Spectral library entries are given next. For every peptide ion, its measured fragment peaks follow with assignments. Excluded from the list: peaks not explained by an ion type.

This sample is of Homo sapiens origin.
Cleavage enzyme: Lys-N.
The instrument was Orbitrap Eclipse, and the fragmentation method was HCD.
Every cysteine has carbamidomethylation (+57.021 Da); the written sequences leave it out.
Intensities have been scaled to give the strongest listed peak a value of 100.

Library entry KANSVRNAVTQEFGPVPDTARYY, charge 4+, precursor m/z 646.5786
(120.08,28) = imm F;(127.09,3) = int(GP-CO);(136.08,7) = imm Y;(155.08,6) = int(GP);
(173.09,4) = int(TA);(185.09,4) = int(PD-CO);(200.14,4) = b2;(213.09,5) = int(PD);
(230.11,3) = int(TQ);(359.16,3) = int(TQE);(434.20,5) = y7-H2O²⁺;(443.21,29) = y7²⁺;
(470.77,4) = b9²⁺;(471.27,4) = b9²⁺ iso1;(512.29,4) = b10-H2O²⁺;(521.29,5) = b10²⁺;
(572.28,6) = y4;(576.32,4) = b11-H2O²⁺;(585.32,17) = b11²⁺;(641.34,6) = b12-NH3²⁺;
(649.84,45) = b12²⁺;(673.33,26) = y5;(714.37,7) = b13-H2O²⁺;(723.38,10) = b13²⁺;
(742.88,10) = b14-H2O²⁺;(743.38,13) = b14-NH3²⁺;(751.89,49) = b14²⁺;(788.36,22) = y6;
(800.42,4) = b15²⁺;(800.91,4) = b15²⁺ iso1;(841.44,4) = b16-NH3²⁺;(849.95,6) = b16²⁺;
(885.41,100) = y7;(940.53,6) = b9;(984.48,4) = y8;(1041.59,4) = b10;
(1081.54,3) = y9
Estimated confidence: 99%